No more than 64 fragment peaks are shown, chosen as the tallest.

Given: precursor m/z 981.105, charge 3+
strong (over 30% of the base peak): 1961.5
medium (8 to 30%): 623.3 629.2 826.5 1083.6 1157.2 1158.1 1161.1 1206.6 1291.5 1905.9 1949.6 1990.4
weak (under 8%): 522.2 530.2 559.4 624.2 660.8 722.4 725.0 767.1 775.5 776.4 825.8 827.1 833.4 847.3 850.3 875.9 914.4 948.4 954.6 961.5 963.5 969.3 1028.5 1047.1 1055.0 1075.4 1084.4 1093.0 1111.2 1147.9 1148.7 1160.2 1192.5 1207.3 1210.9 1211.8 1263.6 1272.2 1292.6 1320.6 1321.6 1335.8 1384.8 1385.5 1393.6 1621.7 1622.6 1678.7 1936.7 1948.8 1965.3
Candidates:
  AAEEEVFGDDEVTTGAGGDLQQVTEM[Oxidation]AR 99%
Modified residues: oxidation on M26
Formula: C120H189N33O51S
Monoisotopic mass: 2940.2931 Da
Source protein: ATP-dependent zinc metalloprotease FtsH 2 (ftsH2, Q55700)
Organism: Synechocystis sp.
Stretches of unproven order: A1-E3, D10-E11, G15-A16, D19-Q21, E25-R28
Assignments: 522.2 (y4) | 530.2 (b5) | 623.3 (y5) | 624.2 (y5 13C) | 629.2 (b6) | 722.4 (y6) | 725.0 (y14++) | 775.5 (y15++) | 776.4 (b7) | 825.8 (y16++) | 850.3 (y7) | 948.4 (b9) | 961.5 (y8-NH3) | 1055.0 (y20++) | 1083.6 (y21++) | 1157.2 (y22++) | 1160.2 (b23++) | 1192.5 (b11) | 1206.6 (y10) | 1263.6 (y11) | 1291.5 (b12) | 1292.6 (b12 13C) | 1320.6 (y12) | 1335.8 (y25++) | 1621.7 (b16) | 1622.6 (b16 13C) | 1678.7 (b17)

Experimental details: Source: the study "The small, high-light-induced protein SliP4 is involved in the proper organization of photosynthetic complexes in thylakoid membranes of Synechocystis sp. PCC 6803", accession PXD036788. The origin of the sample is Synechocystis sp. PCC 6803. Proteolysis was carried out with trypsin. The data come from LTQ Orbitrap Velos. Expect fragment mass errors of up to 0.5 m/z.